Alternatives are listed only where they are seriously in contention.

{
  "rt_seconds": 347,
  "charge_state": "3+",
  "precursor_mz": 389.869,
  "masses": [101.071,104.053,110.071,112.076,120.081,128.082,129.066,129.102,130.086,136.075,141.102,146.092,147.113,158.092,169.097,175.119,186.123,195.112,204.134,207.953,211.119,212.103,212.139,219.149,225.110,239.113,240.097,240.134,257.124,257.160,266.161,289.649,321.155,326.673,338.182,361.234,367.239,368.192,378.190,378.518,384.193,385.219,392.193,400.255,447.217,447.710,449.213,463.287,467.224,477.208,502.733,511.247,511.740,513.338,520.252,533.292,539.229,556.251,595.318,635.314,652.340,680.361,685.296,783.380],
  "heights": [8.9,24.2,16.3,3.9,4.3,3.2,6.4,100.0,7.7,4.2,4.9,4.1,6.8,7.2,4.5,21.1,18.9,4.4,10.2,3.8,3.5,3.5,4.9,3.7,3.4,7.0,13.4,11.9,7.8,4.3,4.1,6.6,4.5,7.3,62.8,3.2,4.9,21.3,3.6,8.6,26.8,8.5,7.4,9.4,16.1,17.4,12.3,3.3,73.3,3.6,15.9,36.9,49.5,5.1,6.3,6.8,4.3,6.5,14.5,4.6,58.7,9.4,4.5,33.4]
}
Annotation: y(1) +R (175.119) | y(2) +Y (338.182) | y(3) +E (467.224) | y(4) +K (595.318) | y(5) +G (652.340) | y(5)(2+) (326.673) | y(6) +M (783.380) | y(6)(2+) (392.193) | y(8)(2+) +QQ (520.252) | b(2) +KQ (257.160) | b(3) +Q (385.219) | y(1)-NH3 (158.092) | y(2)-NH3 (321.155) | y(3)-H2O (449.213) | y(3)-H2O(2+) (225.110) | y(4)-NH3(2+) (289.649) | y(5)-NH3 (635.314) | y(7)-H2O(2+) (447.217) | y(7)-NH3(2+) (447.710) | y(8)-H2O(2+) (511.247) | y(8)-NH3(2+) (511.740) | b(2)-NH3 (240.134) | b(2)-H2O(2+) (120.081) | b(3)-NH3 (368.192) | b(5)-NH3 (556.251) | parent-NH3(3+) (384.193) | internal GK (186.123) | internal QQ (257.124) | immonium Q (101.071) | immonium M (104.053) | immonium Y (136.075)
Rank 1: KQQMGKEYR (prob. 0.99)
Calculated monoisotopic mass: 1166.5866 Da | Intensity explained: 66% | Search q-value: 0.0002 | Protein: 14-3-3 protein beta/alpha (YWHAB, P31946) | Protein's organism: Homo sapiens | Neutral mass: 1166.585 Da

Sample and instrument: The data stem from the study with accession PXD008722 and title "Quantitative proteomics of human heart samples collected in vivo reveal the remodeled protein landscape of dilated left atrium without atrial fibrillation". Species of origin: Homo sapiens. Sample conditions: material: right atrium biopsy; clinical group: mitral valve regurgitation; fraction: 11. For digestion, trypsin was used. For these measurements the instrument was Q Exactive and fragmentation was done by HCD.